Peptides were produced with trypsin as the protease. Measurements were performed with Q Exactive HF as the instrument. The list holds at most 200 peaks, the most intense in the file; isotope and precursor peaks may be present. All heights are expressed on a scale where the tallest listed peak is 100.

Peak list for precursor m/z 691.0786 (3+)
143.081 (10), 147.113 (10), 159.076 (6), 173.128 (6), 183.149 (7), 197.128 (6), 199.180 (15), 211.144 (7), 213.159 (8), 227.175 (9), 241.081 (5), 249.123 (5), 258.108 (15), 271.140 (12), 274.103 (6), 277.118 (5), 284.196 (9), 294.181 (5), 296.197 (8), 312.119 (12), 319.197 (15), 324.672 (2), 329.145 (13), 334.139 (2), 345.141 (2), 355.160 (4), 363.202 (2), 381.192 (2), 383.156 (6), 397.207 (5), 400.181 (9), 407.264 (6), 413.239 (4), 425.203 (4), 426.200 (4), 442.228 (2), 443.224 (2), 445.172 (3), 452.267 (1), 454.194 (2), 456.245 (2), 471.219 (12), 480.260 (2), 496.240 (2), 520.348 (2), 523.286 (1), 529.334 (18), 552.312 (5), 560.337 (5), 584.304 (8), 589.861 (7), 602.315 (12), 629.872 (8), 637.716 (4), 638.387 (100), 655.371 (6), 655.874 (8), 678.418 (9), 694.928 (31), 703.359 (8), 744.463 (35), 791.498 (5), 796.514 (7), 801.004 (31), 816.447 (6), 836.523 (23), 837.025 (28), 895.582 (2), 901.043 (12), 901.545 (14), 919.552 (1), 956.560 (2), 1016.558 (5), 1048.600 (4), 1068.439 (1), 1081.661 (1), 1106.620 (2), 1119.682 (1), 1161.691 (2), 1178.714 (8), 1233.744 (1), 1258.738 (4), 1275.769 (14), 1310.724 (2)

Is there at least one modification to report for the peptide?
No, none.

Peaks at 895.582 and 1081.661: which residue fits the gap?
A gap of 186.079 fits tryptophan (W), residue mass 186.079.

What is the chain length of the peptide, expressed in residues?
The peptide has 19 residues.

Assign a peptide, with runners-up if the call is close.
AAQEAIVLPPWVALAIRPR
ID confidence: confident, 99%

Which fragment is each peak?
- y7, 796.514
- y8, 895.582
- y9, 1081.661
- y10, 1178.714
- y10++, 589.861
- y11, 1275.769
- y11++, 638.387
- y12++, 694.928
- y13++, 744.463
- y14++, 801.004
- y15++, 836.523
- y16++, 901.043
- b2, 143.081
- b3, 271.140
- b4, 400.181
- b5, 471.219
- b6, 584.304
- y10-NH3, 1161.691
- y11-NH3, 1258.738
- y11-NH3++, 629.872
- y17-NH3++, 956.560
- b4-NH3, 383.156
- b5-NH3, 454.194
- a5, 443.224
- LP-CO internal, 183.149
- LP internal, 211.144
- IV internal, 213.159
- QE internal, 258.108
- AIV internal, 284.196
- AQE internal, 329.145
- PPW internal, 381.192
- VLPP internal, 407.264
- EAIV internal, 413.239
- QEAI internal, 442.228
- PPWV internal, 480.260
- y15++ isotope, 837.025
- y16++ isotope, 901.545

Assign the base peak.
Ion y11++ is the peak at m/z 638.387: the last 11 residues (PPWVALAIRPR), charge 2+.

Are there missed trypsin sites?
Zero missed sites.